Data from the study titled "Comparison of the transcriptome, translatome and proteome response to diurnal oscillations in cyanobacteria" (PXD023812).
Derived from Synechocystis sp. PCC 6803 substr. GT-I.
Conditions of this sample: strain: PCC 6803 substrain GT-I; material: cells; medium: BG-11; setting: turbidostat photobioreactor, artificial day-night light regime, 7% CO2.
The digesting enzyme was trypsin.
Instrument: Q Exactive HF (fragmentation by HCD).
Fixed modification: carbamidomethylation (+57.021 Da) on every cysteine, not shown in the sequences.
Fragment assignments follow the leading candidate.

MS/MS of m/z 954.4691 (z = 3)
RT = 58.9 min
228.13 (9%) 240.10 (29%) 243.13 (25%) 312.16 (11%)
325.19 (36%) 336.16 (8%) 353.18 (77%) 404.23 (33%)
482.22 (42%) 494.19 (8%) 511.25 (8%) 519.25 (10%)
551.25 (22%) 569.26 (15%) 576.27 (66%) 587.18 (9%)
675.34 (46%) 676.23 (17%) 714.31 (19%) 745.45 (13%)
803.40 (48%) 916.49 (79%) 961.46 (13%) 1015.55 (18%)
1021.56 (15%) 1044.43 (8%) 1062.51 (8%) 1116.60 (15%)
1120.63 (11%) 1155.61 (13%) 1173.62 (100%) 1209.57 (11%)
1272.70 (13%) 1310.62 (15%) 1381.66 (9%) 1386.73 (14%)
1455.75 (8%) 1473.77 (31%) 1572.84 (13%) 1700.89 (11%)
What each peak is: 404.23 y4, 519.25 y5 +D, 576.27 y6 +G, 675.34 y7 +V, 803.40 y8 +Q, 916.49 y9 +L, 1015.55 y10 +V, 1116.60 y11 +T, 1173.62 y12 +G, 1272.70 y13 +V, 1386.73 y14 +N, 1473.77 y15 +S, 1572.84 y16 +V, 1700.89 y17 +Q, 240.10 b2 +(pyro)-QQ, 353.18 b3 +I, 482.22 b4 +E, 569.26 b5 +S, 1155.61 y12-18, 1455.75 y15-18, 336.16 b3-17, 551.25 b5-18, 714.31 b6-18, 1044.43 b9-18, 325.19 a3, 228.13 internal VQ, 243.13 internal IE, 494.19 internal SYDQ
Plausible peptides:
  (pyro)-QQIESYDQSVQVSNVGTVLQVGDGTAR 99%
Mods: cyclisation to pyroglutamate on the N-terminus
Formula: C120H193N35O46
Backbone bonds with an ion: 18 of 26
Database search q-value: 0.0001
From protein: ATP synthase subunit alpha (atpA, P27179)
Location: 15-41
Organism: Synechocystis sp.
Neutral mass: 2860.385 Da
Another precursor seems to contribute: YVTYATFTGDASVLEDR (2+, m/z 954.45): 961.46 y9, 1062.51 y10, 1209.57 y11, 1310.62 y12, 1381.66 y13